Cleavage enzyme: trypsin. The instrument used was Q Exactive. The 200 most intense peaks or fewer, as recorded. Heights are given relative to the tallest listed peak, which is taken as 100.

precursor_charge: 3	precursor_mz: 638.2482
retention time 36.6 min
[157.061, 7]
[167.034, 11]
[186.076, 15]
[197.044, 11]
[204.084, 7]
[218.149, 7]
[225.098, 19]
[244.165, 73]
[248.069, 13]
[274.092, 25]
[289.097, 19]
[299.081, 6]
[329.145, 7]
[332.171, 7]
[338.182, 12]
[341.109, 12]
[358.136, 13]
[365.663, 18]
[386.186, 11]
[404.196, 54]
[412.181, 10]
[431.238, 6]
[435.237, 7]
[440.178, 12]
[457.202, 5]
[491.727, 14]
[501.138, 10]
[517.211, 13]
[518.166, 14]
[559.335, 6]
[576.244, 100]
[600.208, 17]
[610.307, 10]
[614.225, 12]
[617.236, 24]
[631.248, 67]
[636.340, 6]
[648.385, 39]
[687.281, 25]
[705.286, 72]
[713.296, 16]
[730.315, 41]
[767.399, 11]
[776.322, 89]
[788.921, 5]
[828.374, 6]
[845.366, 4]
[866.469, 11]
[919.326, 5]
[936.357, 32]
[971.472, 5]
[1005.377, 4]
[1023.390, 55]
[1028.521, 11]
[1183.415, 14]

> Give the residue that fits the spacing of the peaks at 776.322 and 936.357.
Taking the difference yields 160.035, in agreement with cysteine (C) with carbamidomethylation, residue mass 160.031.

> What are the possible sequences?
1. IC(cam)QDNVC(cam)SC(cam)AEGDC(cam)PK, probability 99%

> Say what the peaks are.
ion	m/z
y2	244.165
y3	404.196
y5	576.244
y6	705.286
y7	776.322
y8	936.357
y9	1023.390
y10	1183.415
b4	517.211
b5	631.248
b6	730.315
y3-18	386.186
y6-18	687.281
y8-17	919.326
y9-18	1005.377
b5-17	614.225
b6-17	713.296
int(C(cam)S)	248.069
int(C(cam)Q)	289.097
int(DNV)	329.145
int(QDN)	358.136
int(QDNV)	457.202
int(C(cam)QDN)	518.166

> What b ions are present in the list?
b4, b5 and b6.